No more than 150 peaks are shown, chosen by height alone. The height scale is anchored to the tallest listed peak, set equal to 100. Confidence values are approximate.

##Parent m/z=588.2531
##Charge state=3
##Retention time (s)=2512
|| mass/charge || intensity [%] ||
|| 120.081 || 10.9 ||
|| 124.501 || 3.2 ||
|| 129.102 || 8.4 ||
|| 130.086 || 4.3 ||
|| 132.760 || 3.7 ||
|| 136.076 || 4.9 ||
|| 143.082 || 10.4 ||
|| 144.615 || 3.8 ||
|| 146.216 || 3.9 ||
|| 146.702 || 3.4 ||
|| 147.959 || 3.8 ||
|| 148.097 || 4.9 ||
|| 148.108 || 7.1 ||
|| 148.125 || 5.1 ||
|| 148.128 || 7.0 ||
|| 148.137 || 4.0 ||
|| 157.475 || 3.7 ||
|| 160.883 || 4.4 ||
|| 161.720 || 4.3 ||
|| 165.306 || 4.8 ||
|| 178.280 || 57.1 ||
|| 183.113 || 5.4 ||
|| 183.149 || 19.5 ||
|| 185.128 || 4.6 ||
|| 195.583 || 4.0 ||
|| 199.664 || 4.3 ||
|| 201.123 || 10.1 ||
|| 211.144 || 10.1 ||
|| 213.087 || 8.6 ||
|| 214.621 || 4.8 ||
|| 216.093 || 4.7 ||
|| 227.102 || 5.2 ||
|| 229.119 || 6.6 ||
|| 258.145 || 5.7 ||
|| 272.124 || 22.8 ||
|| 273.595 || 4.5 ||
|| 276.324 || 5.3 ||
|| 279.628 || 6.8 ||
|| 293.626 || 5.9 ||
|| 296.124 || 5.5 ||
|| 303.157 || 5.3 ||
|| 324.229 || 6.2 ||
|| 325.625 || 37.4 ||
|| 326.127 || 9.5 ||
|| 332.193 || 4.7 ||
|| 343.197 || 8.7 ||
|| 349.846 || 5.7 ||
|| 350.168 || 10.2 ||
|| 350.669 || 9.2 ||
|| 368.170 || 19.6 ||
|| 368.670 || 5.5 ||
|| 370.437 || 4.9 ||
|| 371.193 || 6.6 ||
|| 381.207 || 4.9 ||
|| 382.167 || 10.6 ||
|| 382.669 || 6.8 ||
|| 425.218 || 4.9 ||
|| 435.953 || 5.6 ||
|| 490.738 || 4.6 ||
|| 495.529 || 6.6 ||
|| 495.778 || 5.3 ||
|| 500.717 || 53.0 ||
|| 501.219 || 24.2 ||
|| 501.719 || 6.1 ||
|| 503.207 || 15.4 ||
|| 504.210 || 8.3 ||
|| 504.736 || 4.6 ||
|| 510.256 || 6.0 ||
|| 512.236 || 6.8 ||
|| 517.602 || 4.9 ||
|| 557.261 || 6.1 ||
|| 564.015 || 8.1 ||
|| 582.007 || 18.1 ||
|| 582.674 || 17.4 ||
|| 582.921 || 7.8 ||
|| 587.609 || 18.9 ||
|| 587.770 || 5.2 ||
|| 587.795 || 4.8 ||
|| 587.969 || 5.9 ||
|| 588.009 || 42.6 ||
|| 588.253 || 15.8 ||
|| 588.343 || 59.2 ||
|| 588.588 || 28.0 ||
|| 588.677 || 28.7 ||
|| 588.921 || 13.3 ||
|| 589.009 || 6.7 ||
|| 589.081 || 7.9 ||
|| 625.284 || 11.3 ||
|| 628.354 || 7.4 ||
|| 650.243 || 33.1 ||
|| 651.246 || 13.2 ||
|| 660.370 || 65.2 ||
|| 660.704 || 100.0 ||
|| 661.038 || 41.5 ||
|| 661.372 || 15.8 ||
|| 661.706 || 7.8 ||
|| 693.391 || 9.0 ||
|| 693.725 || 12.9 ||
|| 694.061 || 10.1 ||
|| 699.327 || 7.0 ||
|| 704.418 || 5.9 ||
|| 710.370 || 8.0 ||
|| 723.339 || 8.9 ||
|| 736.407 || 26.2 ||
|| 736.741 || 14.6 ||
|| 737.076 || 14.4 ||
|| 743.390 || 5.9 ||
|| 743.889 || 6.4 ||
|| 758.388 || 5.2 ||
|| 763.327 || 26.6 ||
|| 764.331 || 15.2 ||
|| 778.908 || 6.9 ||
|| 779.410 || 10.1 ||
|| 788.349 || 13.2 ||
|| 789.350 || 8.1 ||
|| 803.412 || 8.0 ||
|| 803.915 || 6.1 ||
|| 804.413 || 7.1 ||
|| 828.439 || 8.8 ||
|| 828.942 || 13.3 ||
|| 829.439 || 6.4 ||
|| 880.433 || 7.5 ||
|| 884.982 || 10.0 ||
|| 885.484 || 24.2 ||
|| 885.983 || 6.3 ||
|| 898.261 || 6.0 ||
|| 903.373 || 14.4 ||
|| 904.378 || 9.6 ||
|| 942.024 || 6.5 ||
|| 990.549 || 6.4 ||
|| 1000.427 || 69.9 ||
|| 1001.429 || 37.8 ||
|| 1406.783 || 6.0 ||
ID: AHM(+15.99)FM(+15.99)LPDYDSFEK
Match confidence: 99%
Matched peaks:
120.08 → F immonium
129.10 → y1-18
130.09 → y1-17
136.08 → Y immonium
258.15 → y2-18
325.63 → b5(2+)
326.13 → b5(2+)+i
382.17 → b6(2+)
382.67 → b6(2+)+i
500.72 → y8(2+)
501.22 → y8(2+)+i
501.72 → y8(2+)+2i
503.21 → b4
504.21 → b4+i
510.26 → y4
557.26 → y9(2+)
588.25 → p(3+)
588.59 → p(3+)+i
588.92 → p(3+)+2i
625.28 → y5
650.24 → b5
651.25 → b5+i
699.33 → b6-64
763.33 → b6
764.33 → b6+i
788.35 → y6
789.35 → y6+i
903.37 → y7
904.38 → y7+i
1000.43 → y8
1001.43 → y8+i

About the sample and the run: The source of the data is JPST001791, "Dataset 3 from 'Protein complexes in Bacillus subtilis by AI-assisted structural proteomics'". The analysed material came from Bacillus subtilis subsp. subtilis str. 168. Sample conditions: strain: 168; material: cells, soluble proteome; treatment: in-cell crosslinking with DSSO; extract: crosslinked peptides enriched by cation exchange and size exclusion chromatography. Protease: trypsin. Measured on Orbitrap Fusion Lumos.